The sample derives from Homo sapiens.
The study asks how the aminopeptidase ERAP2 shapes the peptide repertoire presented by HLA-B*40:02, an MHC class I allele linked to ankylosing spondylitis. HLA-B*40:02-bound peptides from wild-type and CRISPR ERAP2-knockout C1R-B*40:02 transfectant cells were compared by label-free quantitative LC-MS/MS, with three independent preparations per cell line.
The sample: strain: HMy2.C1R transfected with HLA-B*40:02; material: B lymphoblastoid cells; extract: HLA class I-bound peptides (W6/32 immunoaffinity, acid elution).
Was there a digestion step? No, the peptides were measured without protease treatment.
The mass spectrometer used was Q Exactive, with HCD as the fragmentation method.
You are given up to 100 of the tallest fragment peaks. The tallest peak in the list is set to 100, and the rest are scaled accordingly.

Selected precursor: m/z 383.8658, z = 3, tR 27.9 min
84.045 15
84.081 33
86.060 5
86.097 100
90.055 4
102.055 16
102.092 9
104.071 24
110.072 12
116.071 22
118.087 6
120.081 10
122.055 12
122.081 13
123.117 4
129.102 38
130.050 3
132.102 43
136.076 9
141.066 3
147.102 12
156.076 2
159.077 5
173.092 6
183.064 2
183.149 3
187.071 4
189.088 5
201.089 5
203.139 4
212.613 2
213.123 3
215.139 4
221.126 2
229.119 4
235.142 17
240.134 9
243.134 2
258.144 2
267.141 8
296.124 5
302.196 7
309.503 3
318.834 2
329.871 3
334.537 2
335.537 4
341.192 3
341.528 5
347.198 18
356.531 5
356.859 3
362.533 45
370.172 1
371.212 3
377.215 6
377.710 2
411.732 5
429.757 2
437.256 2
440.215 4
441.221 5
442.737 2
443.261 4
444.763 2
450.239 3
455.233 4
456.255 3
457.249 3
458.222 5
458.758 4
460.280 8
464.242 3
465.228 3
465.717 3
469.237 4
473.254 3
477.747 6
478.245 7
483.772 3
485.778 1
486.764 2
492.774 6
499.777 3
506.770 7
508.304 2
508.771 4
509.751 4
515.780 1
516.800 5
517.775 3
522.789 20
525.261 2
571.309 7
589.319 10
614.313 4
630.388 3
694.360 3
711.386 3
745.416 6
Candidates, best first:
1. M[Oxidation]EKGVEKEAL (prob. 98%)
Mods: oxidation on M1 | Formula: C48H84N12O18S | Error: +0.7 ppm | Bonds covered: 6 of 9 | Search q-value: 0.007 | From protein: OTU domain-containing protein 7B (OTUD7B, Q6GQQ9) | Protein positions: 221-230 | Protein's organism: Homo sapiens | Observed mass: 1148.576 Da
Annotation:
84.045,imm. E-H2O
84.081,imm. K-NH3
86.097,imm. L/I
102.055,imm. E
132.102,y1
203.139,y2
362.533,parent-CH4SO+++
437.256,y8++
458.222,internal EKEA
460.280,y4
465.228,b8-H2O++
465.717,b8-NH3++
492.774,y9-H2O++
509.751,b9++
571.309,y5-H2O
589.319,y5
745.416,y7